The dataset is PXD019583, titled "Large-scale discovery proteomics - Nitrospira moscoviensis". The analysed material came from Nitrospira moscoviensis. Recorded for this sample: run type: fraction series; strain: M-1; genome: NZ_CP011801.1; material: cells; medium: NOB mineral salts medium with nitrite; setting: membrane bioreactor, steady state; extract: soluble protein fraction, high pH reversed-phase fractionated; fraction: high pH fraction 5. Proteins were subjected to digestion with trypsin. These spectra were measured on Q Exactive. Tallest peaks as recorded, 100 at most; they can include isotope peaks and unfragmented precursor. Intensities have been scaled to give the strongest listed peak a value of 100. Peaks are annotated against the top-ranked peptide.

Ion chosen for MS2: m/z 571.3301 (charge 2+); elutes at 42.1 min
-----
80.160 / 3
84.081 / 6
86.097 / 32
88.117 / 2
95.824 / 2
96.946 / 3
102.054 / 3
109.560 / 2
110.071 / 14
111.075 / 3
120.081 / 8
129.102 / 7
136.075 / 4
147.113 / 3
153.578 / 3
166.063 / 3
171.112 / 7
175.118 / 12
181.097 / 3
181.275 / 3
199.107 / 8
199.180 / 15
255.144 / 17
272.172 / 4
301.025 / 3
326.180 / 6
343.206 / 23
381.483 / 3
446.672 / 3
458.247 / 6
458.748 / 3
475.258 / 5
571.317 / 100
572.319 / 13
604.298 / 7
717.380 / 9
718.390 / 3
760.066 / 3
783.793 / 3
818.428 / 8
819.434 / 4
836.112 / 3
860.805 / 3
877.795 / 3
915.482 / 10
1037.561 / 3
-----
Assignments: [(175.118, "y1 +R"), (475.258, "y4 +QTA"), (604.298, "y5 +E"), (717.380, "y6 +I"), (818.428, "y7 +T"), (915.482, "y8 +P"), (458.247, "y8²⁺"), (199.180, "a2"), (86.097, "imm. L/I"), (102.054, "imm. E"), (458.748, "y8²⁺ M+1"), (819.434, "y7 M+1")]
Call: LLPTIEQTAR (0.99)
Mods: none
Formula: C50H88N14O16
Calculated mass: 1140.6503 Da
Precursor mass error: -4.0 ppm
Backbone bonds with an ion: 6 of 9
From protein: Putative isochorismatase family protein YaaI (yaaI, A0A0K2G7Y3)
Location: 29-38
Organism: Nitrospira moscoviensis
Residues the ladder does not order: Q7-A9